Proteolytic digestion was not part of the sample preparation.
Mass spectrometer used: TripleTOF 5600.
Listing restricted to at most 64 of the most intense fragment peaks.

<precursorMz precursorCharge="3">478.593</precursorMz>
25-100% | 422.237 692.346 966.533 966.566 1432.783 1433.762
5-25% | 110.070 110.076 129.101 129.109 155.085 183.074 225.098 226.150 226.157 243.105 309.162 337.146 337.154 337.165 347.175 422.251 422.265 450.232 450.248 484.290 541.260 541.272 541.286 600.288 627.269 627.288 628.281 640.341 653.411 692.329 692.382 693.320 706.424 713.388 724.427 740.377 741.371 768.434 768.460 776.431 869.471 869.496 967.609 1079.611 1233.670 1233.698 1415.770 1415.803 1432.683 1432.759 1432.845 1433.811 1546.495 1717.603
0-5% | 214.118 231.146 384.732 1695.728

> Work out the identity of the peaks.
243.105 = y2, 214.118 = y4^2+, 541.272 = y5, 640.341 = y6, 768.434 = y7, 869.496 = y8, 966.533 = y9, 1079.611 = y10, 1233.698 = y12, 225.098 = y2-H2O, 183.074 = b2-H2O, 337.154 = b4-H2O, 450.232 = b5-H2O, 776.431 = b8-H2O, 1433.762 = prec, 110.070 = imm. H

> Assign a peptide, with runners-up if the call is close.
- EAGPLPTKVNLAHS [near certain]

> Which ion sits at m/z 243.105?
Peak at m/z 243.105, assigned y2: the last 2 residues (HS), charge 1+.

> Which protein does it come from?
Transmembrane protein 59 (TMEM59, Q9BXS4), residues 308 to 321.